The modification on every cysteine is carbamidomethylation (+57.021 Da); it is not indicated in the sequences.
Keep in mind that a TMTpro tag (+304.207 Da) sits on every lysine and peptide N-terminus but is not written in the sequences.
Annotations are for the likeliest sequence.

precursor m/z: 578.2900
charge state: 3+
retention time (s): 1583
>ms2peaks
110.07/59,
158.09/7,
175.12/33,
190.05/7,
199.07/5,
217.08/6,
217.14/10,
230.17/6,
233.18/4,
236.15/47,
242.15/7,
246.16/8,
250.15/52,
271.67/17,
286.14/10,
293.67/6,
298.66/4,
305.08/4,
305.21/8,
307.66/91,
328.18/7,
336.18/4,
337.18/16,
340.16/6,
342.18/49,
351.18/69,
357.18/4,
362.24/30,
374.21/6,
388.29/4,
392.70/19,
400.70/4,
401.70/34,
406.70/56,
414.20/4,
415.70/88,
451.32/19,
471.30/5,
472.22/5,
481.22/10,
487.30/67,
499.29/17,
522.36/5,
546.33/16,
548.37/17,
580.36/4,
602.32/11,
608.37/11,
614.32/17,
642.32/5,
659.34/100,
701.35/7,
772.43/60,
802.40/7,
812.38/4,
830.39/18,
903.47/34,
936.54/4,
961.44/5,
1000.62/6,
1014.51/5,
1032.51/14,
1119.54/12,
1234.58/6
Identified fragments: 175.12 [y1 +R], 246.16 [y2 +A], 374.21 [y3 +Q], 487.30 [y4 +L], 602.32 [y5 +D], 659.34 [y6 +G], 772.43 [y7 +I], 903.47 [y8 +M], 1032.51 [y9 +E], 1119.54 [y10 +S], 1234.58 [y11 +D], 362.24 [b1 +G], 499.29 [b2 +H], 250.15 [b2²⁺], 614.32 [b3 +D], 307.66 [b3²⁺], 701.35 [b4 +S], 351.18 [b4²⁺], 830.39 [b5 +E], 415.70 [b5²⁺], 961.44 [b6 +M], 481.22 [b6²⁺], 158.09 [y1-NH3], 357.18 [y3-NH3], 642.32 [y6-NH3], 1014.51 [y9-H2O], 298.66 [b3-H2O²⁺], 342.18 [b4-H2O²⁺], 812.38 [b5-H2O], 406.70 [b5-H2O²⁺], 472.22 [b6-H2O²⁺], 471.30 [a2], 802.40 [a5], 199.07 [SE-H2O internal], 217.08 [SE internal], 242.15 [LQ internal], 286.14 [IGD internal], 414.20 [GDLQ internal], 110.07 [immonium H], 305.21 [tag ion]
Peptide call: GHDSEMIGDLQAR - 99%
Mods: only the fixed ones
Chemical formula: C65[13C]7H118N20[15N]2O25S
Monoisotopic mass: 1731.8535 Da
Mass error: -3.1 ppm
Bond coverage: 12 of 12
Protein: Rho-associated protein kinase 1 (ROCK1, Q13464)
Location: 618-630
Order taken from the database: none

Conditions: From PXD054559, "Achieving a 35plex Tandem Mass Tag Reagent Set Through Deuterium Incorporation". Sample: Homo sapiens. Sample conditions: material: cells. The proteins had been digested by trypsin. Precursors were fragmented using HCD.